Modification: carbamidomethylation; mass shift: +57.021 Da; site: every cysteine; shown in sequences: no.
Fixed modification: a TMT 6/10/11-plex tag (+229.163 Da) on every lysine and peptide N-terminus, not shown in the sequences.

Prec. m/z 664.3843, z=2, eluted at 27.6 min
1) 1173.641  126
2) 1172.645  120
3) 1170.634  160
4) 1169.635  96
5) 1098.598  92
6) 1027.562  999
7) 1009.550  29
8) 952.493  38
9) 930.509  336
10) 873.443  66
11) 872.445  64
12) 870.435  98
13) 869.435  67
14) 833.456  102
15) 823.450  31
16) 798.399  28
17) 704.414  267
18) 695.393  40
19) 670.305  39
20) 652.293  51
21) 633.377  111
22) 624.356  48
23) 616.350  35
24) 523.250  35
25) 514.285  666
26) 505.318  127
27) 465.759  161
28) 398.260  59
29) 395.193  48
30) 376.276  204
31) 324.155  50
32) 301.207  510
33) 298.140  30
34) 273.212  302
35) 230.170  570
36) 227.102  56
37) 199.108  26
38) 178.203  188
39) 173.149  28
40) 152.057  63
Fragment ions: 376.276 -> y1 +K | 505.318 -> y2 +E | 633.377 -> y3 +Q | 704.414 -> y4 +A | 833.456 -> y5 +E | 930.509 -> y6 +P | 465.759 -> y6^2+ | 1027.562 -> y7 +P | 514.285 -> y7^2+ | 301.207 -> b1 +A | 398.260 -> b2 +P | 624.356 -> b4 +PE | 695.393 -> b5 +A | 823.450 -> b6 +Q | 952.493 -> b7 +E | 616.350 -> y3-17 | 1009.550 -> y7-18 | 273.212 -> a1 | 199.108 -> int. PE-28 | 227.102 -> int. PE | 298.140 -> int. PEA | 324.155 -> int. PPE | 395.193 -> int. PPEA | 523.250 -> int. PPEAQ | 652.293 -> int. PPEAQE | 230.170 -> cleaved tag
Peptide candidates:
1. APPEAQEK (0.99)
Modified residues: only the fixed ones | Formula: C53[13C]8H100N12[15N]2O18 | Theoretical neutral mass: 1326.7549 Da | Precursor mass error: -0.6 ppm | Bonds covered: 7 of 7 | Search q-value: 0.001 | Protein match: Cytochrome c oxidase copper chaperone (Cox17, P56394) | Neutral mass: 1326.754 Da | Peptide ends: one end was not made by the enzyme

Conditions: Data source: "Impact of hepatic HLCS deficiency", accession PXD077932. The sample originates from Mus musculus. Sample conditions: run type: fraction series; material: liver; genotype: Hlcs floxed; time: 24 h fasted; tmt mix: eGFP-injected control and iCre-injected Hlcs liver knockout; fraction: 19. Digestion: trypsin. These are HCD spectra acquired on Orbitrap Fusion Lumos.